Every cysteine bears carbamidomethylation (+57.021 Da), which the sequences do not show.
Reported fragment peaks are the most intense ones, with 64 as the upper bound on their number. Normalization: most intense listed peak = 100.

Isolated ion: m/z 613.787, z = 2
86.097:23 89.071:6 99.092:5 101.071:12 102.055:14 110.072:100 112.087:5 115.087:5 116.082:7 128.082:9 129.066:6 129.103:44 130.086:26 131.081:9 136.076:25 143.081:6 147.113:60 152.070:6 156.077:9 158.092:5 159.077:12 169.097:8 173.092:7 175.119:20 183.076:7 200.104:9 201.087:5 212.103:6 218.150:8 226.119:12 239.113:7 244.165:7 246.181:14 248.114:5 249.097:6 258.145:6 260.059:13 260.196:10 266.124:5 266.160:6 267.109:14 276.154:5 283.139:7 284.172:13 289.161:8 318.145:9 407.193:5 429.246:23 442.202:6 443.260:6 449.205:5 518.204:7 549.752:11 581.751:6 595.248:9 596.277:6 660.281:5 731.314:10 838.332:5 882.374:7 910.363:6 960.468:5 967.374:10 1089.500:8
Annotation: 147.113 y1 | 260.196 y2 | 960.468 y8 | 1089.500 y9 | 267.109 b2 | 595.248 b5 | 838.332 b7 | 967.374 b8 | 129.103 y1-H2O | 130.086 y1-NH3 | 249.097 b2-H2O | 239.113 a2 | 86.097 L/I immonium | 101.071 Q immonium | 102.055 E immonium | 110.072 H immonium
Possible peptides:
  HEEAQNEEIK	high, 99%
Modified residues: none
Formula: C50H79N15O21
Calculated monoisotopic mass: 1225.5575 Da
Intensity explained: 47%
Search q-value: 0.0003
Protein match: Cation efflux protein cytoplasmic domain-containing protein (CELE_F56C9.3, Q20864)
Residues: 119-128
Organism: Caenorhabditis elegans
Order not shown by the fragments: E3-Q5, N6-E7

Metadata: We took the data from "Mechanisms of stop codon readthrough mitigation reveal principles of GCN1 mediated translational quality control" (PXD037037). Species listed for the study: Caenorhabditis elegans and Homo sapiens. Digest: trypsin. Acquisition: HCD on Q Exactive HF.